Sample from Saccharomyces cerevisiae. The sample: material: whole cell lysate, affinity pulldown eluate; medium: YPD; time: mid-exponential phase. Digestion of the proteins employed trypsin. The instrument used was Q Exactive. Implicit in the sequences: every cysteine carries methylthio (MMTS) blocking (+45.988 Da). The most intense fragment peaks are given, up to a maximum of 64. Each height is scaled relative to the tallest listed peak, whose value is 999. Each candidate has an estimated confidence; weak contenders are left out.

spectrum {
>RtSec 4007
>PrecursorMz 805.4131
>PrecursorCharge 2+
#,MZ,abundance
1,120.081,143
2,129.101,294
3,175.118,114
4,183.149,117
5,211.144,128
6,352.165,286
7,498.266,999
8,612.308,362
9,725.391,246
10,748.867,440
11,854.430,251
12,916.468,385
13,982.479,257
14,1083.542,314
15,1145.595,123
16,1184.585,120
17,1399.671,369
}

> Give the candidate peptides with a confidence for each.
LPGGTTTQEINPPER
Match probability: 99%

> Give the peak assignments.
- y1, 175.118
- a2, 183.149
- b2, 211.144
- y4, 498.266
- y5, 612.308
- y6, 725.391
- y14 2+, 748.867
- y7, 854.430
- y9, 1083.542
- y10, 1184.585
- y13, 1399.671

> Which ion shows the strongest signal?
m/z 498.266 = y4; the last 4 residues (PPER), charge 1+.

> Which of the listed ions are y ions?
y1, y4, y5, y6, y7, y9, y10, y13 and y14.

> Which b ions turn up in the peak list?
b2.

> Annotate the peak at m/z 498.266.
The peak at m/z 498.266 is y4: the last 4 residues (PPER), charge 1+.